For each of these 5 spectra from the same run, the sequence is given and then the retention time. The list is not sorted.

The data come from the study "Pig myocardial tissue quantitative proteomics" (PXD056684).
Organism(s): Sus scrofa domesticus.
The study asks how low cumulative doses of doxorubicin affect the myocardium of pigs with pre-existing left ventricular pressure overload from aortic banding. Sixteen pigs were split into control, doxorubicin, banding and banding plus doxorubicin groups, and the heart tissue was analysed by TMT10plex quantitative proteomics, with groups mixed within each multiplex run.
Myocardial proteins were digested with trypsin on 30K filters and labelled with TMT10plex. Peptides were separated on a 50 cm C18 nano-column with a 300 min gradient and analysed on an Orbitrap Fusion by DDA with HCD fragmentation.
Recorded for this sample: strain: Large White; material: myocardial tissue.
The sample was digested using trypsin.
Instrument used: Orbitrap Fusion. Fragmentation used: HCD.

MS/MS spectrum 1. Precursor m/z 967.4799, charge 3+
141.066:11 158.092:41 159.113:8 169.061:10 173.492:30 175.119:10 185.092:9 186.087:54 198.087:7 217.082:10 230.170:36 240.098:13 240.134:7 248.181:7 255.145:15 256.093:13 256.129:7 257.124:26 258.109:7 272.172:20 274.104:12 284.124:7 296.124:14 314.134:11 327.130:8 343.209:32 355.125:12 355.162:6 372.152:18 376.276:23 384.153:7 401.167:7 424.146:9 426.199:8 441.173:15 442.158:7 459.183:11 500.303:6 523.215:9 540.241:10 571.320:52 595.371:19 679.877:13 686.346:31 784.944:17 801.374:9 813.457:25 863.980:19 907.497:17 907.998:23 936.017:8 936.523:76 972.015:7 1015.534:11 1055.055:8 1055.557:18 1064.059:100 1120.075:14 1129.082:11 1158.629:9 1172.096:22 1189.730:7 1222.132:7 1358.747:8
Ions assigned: 175.119 (y1), 272.172 (y2), 343.209 (y3), 571.320 (y5), 686.346 (y6), 801.374 (y7), 1158.629 (y8), 1358.747 (y10), 679.877 (y10++), 784.944 (y12++), 813.457 (y13++), 863.980 (y14++), 907.497 (y15++), 972.015 (y16++), 1015.534 (y17++), 1064.059 (y18++), 1172.096 (y20++), 186.087 (b2), 257.124 (b3), 372.152 (b4), 459.183 (b5), 255.145 (y2-NH3), 1055.055 (y18-H2O++), 1120.075 (y19-NH3++), 169.061 (b2-NH3), 240.098 (b3-NH3), 355.125 (b4-NH3), 441.173 (b5-H2O), 442.158 (b5-NH3), 540.241 (b6-H2O), 158.092 (a2), 185.092 (internal-PS), 217.082 (internal-SE), 256.093 (internal-ADS-H2O), 256.129 (internal-TGP), 258.109 (internal-AAD), 274.104 (internal-ADS), 296.124 (internal-SEP-H2O), 314.134 (internal-SEP), 401.167 (internal-SEPS), 230.170 (tag ion), 907.998 (y15++ isotope), 1055.557 (y18-H2O++ isotope)
Suggested sequence: NAADSVSEPSESTGPITVK[+229.1629]DDVEAPR 0.99
RT: 79.6 min

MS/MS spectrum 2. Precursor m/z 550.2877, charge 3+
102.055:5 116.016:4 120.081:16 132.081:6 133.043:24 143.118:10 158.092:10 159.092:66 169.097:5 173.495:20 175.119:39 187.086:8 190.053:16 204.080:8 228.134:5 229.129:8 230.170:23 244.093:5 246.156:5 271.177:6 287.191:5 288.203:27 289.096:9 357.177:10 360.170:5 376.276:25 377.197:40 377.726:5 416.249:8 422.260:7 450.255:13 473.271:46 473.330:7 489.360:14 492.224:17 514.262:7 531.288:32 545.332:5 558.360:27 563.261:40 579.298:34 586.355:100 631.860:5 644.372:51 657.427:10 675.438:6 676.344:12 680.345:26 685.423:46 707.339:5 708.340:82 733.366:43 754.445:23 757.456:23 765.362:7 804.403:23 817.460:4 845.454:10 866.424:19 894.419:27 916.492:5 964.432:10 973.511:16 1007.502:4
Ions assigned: 175.119 (y1), 246.156 (y2), 377.197 (y3), 492.224 (y4), 563.261 (y5), 676.344 (y6), 733.366 (y7), 804.403 (y8), 964.432 (y9), 416.249 (b1), 473.271 (b2), 586.355 (b3), 685.423 (b4), 845.454 (b5), 916.492 (b6), 973.511 (b7), 158.092 (y1-NH3), 229.129 (y2-NH3), 360.170 (y3-NH3), 558.360 (a3), 657.427 (a4), 817.460 (a5), 289.096 (internal-C[+57.0215]AG), 357.177 (internal-GLAD), 133.043 (Imm-C(cam)), 159.092 (Imm-W), 230.170 (tag ion)
Suggested sequence: [+229.1629]-WGLVC[+57.0215]AGLADMAR 0.99
RT: 195.4 min

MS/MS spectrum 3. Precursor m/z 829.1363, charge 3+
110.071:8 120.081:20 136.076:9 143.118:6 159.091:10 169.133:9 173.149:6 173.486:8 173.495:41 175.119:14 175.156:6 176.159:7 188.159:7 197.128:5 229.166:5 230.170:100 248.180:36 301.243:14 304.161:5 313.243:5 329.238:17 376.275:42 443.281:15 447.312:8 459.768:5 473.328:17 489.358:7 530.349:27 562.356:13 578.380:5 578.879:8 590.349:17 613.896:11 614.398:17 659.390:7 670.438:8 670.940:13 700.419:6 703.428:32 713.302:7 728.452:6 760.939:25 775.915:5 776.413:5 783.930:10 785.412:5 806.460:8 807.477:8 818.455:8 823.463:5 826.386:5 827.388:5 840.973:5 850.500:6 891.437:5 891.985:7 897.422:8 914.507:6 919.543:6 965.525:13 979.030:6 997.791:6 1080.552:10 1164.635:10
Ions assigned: 376.275 (y1), 473.328 (y2), 530.349 (y3), 659.390 (y4), 806.460 (y5), 919.543 (y6), 760.939 (y9++), 818.455 (y10++), 891.985 (y11++), 329.238 (b1), 443.281 (b2), 590.349 (b3), 703.428 (b4), 850.500 (b5), 965.525 (b6), 1080.552 (b7), 783.930 (b9++), 301.243 (a1), 562.356 (a3), 823.463 (prec-NH3+++), 120.081 (Imm-F), 230.170 (tag ion)
Suggested sequence: [+229.1629]-VNFIFN[+0.9840]DK[+229.1629]EIFEGPK[+229.1629] 0.99
RT: 205.3 min

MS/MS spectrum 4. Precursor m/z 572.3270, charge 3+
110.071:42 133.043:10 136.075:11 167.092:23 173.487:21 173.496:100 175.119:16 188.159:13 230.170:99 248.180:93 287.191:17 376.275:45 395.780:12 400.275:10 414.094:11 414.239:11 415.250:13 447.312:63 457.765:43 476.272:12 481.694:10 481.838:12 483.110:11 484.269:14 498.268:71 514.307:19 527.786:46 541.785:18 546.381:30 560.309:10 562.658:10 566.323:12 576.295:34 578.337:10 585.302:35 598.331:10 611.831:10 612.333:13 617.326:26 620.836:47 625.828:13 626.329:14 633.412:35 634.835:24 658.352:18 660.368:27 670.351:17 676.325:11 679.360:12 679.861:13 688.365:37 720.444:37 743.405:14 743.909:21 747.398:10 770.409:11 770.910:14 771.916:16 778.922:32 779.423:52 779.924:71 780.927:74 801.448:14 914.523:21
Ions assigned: 376.275 (y1), 447.312 (y2), 546.381 (y3), 633.412 (y4), 720.444 (y5), 914.523 (y6), 457.765 (y6++), 514.307 (y7++), 578.337 (y9++), 658.352 (y10++), 287.191 (b1), 400.275 (b2), 560.309 (b3), 617.326 (b4), 688.365 (b5), 801.448 (b6), 498.268 (b7++), 541.785 (b8++), 585.302 (b9++), 634.835 (b10++), 670.351 (b11++), 576.295 (b9-H2O++), 625.828 (b10-H2O++), 660.368 (a5), 566.323 (prec-H2O+++), 110.071 (Imm-H), 133.043 (Imm-C(cam)), 230.170 (tag ion), 626.329 (b10-H2O++ isotope)
Suggested sequence: [+229.1629]-GLC[+57.0215]GAIH[+57.0215]SSVAK[+229.1629] 0.90
RT: 49.5 min

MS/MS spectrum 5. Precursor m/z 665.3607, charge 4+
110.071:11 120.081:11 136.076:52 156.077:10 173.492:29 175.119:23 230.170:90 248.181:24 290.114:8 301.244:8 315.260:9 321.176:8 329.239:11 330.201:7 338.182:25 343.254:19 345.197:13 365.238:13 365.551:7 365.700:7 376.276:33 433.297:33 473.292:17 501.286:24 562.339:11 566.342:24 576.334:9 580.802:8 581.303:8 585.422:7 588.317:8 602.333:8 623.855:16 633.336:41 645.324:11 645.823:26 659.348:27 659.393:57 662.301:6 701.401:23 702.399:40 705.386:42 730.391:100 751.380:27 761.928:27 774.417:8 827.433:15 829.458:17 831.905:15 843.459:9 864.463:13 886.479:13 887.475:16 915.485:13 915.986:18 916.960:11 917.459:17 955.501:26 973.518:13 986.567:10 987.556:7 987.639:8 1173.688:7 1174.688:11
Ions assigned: 376.276 (y1), 433.297 (y2), 562.339 (y3), 659.393 (y4), 330.201 (y4++), 774.417 (y5), 566.342 (y6++), 623.855 (y7++), 705.386 (y8++), 761.928 (y9++), 843.459 (y10++), 915.485 (y12++), 501.286 (b3), 602.333 (b4), 730.391 (b6), 829.458 (b7), 886.479 (b8), 973.518 (b9), 955.501 (b9-H2O), 473.292 (a3), 702.399 (a6), 588.317 (internal-DK[+229.1629]D), 751.380 (internal-YDK[+229.1629]D), 136.076 (Imm-Y), 230.170 (tag ion), 915.986 (y12++ isotope)
Suggested sequence: [+229.1629]-GVN[+0.9840]TGAVGSYIYDK[+229.1629]DPEGK[+229.1629] 0.95
RT: 118.2 min